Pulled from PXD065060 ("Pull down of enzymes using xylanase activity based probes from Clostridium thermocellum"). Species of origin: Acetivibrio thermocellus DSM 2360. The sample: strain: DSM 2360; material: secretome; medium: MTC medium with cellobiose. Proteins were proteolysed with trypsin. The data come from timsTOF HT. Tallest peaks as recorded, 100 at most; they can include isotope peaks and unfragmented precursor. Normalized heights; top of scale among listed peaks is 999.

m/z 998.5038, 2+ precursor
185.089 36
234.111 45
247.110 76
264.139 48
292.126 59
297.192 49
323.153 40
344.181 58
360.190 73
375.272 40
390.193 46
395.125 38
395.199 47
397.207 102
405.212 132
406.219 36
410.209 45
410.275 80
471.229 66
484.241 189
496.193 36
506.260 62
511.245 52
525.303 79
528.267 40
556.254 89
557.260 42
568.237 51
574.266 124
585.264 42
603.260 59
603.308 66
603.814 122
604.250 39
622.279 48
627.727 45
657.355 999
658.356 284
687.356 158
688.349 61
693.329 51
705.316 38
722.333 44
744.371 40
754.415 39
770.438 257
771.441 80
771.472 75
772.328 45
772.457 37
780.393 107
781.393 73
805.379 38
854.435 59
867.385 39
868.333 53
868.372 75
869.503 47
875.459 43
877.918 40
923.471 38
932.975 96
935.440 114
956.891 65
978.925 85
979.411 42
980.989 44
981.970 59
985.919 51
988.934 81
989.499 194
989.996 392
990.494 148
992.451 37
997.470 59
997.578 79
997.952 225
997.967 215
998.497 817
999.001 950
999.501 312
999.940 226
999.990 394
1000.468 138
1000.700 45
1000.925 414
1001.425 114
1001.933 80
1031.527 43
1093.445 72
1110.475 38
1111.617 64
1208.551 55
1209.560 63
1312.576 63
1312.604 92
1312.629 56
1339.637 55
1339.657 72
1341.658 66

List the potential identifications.
  QYITDTYNGAVIPAKLDN (confidence 0.99)

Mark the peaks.
y6 (657.355), y7 (770.438), y8 (869.503), y11 (1111.617), b2 (292.126), b3 (405.212), b4 (506.260), b6 (722.333), b12 (1339.657), b5-NH3 (604.250), b6-NH3 (705.316), b7-H2O (867.385), b7-NH3 (868.372), b10-NH3 (1110.475), b11-H2O (1208.551), b17-H2O^2+ (923.471), a2 (264.139), precursor-H2O^2+ (989.499), precursor-NH3^2+ (989.996), precursor^2+ (998.497), int(PAK) (297.192), int(IPAK) (410.275), int(PAKLD) (525.303), b3 isotope (406.219), y6 isotope (658.356), y7 isotope (771.441), precursor-NH3^2+ isotope (990.494), precursor^2+ isotope (999.001), precursor^2+ 2nd isotope (999.501), b11-H2O isotope (1209.560)

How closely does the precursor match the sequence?
Expected m/z 998.5047; deviation -0.9 ppm.

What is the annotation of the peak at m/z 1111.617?
m/z 1111.617 = y11; the last 11 residues (NGAVIPAKLDN), charge 1+.